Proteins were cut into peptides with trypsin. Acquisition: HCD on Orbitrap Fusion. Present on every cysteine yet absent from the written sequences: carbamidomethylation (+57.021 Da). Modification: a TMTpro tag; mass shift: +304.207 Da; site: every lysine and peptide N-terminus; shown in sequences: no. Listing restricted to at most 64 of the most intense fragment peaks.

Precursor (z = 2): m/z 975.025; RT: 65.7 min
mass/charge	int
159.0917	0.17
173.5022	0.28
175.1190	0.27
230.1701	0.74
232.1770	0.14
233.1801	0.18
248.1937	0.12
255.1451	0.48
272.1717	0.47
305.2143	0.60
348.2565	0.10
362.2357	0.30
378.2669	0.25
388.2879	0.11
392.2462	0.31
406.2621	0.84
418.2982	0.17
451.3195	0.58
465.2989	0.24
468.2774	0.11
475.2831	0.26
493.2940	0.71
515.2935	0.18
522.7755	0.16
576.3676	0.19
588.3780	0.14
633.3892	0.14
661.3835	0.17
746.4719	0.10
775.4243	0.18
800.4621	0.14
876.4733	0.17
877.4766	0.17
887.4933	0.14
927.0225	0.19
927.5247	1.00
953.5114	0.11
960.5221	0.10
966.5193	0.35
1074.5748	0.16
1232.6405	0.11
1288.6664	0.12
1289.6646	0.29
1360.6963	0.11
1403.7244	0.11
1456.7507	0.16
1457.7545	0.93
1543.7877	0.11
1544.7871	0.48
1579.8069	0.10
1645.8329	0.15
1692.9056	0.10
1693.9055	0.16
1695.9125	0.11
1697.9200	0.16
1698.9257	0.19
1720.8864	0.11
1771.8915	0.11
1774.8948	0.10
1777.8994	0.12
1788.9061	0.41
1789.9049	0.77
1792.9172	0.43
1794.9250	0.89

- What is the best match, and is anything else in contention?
  TSPAGGTWSSVVSGVPR (near certain, 99%)

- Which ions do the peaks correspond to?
  - immonium W, 159.09
- y1, 175.12
- y2-NH3, 255.15
- y2, 272.17
- whole tag, 305.21
- a1, 378.27
- b1, 406.26
- a2, 465.30
- b2-H2O, 475.28
- b2, 493.29
- y5, 515.29
- a4, 633.39
- b4, 661.38
- b6, 775.42
- y8, 800.46
- b7, 876.47
- b7 isotope, 877.48
- y9, 887.49
- p-NH3^2, 966.52
- y13, 1288.67
- y15, 1456.75
- y16, 1543.79

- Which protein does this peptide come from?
  Ataxin 2 (Atxn2, A0A8I5ZRB2), residues 767 to 783; the same sequence is also encoded elsewhere (other genes: 1).